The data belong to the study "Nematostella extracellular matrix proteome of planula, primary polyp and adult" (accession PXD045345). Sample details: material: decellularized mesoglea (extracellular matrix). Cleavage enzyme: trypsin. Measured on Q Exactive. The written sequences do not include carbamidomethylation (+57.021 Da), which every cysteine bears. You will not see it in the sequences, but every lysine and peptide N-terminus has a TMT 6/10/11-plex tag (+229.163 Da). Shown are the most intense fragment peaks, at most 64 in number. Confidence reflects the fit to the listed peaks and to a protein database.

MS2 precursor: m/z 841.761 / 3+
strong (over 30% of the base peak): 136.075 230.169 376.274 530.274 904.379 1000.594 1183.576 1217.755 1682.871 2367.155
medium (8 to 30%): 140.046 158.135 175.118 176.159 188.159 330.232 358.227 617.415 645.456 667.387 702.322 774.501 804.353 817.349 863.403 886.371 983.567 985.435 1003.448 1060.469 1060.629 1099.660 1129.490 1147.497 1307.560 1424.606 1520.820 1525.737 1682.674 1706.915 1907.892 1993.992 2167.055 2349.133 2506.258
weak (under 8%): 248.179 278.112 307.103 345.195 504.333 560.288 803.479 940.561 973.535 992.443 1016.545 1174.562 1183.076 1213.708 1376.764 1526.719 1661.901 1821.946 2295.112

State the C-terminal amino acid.
Arginine (R).

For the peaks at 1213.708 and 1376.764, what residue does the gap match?
Here the gap is 163.056, a match for tyrosine (Y) with its residue mass of 163.063.

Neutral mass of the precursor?
2522.261 Da, i.e. (m/z − 1.00728) × 3.

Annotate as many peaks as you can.
136.075: immonium Y
175.118: y(1)
230.169: cleaved tag
278.112: internal YN
330.232: a(1)
358.227: b(1)
530.274: b(3)
645.456: y(3)
702.322: b(5)
774.501: y(4)
817.349: b(6)
886.371: b(7)-H2O
904.379: b(7)
983.567: y(6)-NH3
985.435: b(8)-H2O
1000.594: y(6)
1003.448: b(8)
1060.469: b(9)
1099.660: y(7)
1129.490: b(10)-H2O
1147.497: b(10)
1213.708: y(8)
1376.764: y(9)
1424.606: b(12)
1520.820: y(11)
1706.915: y(13)
1821.946: y(14)
1993.992: y(16)
2349.133: b(18)

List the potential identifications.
{"QGDGDDSVGSYNVPEEIKR": "near certain"}

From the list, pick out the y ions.
y1, y3, y4, y6, y7, y8, y9, y11, y13, y14 and y16.